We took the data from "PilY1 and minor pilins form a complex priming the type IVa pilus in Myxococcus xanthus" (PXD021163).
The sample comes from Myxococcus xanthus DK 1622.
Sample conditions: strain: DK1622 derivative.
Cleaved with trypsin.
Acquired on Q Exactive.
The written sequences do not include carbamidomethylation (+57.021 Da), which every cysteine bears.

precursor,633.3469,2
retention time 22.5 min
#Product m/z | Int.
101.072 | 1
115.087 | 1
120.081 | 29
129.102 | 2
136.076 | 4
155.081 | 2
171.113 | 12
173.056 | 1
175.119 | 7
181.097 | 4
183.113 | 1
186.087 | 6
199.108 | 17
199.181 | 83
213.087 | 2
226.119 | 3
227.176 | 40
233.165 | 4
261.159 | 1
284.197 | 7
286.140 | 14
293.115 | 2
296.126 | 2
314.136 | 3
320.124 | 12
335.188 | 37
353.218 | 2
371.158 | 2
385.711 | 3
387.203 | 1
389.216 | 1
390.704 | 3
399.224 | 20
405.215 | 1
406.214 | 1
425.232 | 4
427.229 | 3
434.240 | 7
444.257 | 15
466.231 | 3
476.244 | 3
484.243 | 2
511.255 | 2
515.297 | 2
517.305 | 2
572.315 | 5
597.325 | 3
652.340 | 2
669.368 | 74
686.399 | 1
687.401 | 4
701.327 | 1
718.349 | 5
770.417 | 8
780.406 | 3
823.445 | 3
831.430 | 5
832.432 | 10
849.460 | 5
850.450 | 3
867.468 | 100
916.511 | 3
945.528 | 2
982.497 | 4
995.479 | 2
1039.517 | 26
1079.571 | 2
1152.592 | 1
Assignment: LLGDPTPGAPATR, probability 99%
Elemental formula: C55H92N16O18; Theoretical neutral mass: 1264.6776 Da; Mass error: +1.3 ppm; Explained intensity: 81%; Cleavages seen: 10 of 12; Observed mass: 1264.679 Da; Order not fixed by the main ion series: P10-T12
Peak assignments: 175.119 = y1 | 444.257 = y4 | 515.297 = y5 | 572.315 = y6 | 669.368 = y7 | 335.188 = y7^2 | 770.417 = y8 | 385.711 = y8^2 | 867.468 = y9 | 434.240 = y9^2 | 982.497 = y10 | 1039.517 = y11 | 1152.592 = y12 | 227.176 = b2 | 284.197 = b3 | 399.224 = b4 | 597.325 = b6 | 427.229 = y4-NH3 | 652.340 = y7-NH3 | 849.460 = y9-H2O | 850.450 = y9-NH3 | 425.232 = y9-H2O^2 | 511.255 = y11-H2O^2 | 199.181 = a2 | 155.081 = internal PG | 171.113 = internal LG | 173.056 = internal GD | 181.097 = internal PT-H2O | 199.108 = internal PT | 213.087 = internal DP | 226.119 = internal PGA | 286.140 = internal LGD | 296.126 = internal DPT-H2O | 314.136 = internal DPT | 371.158 = internal GDPT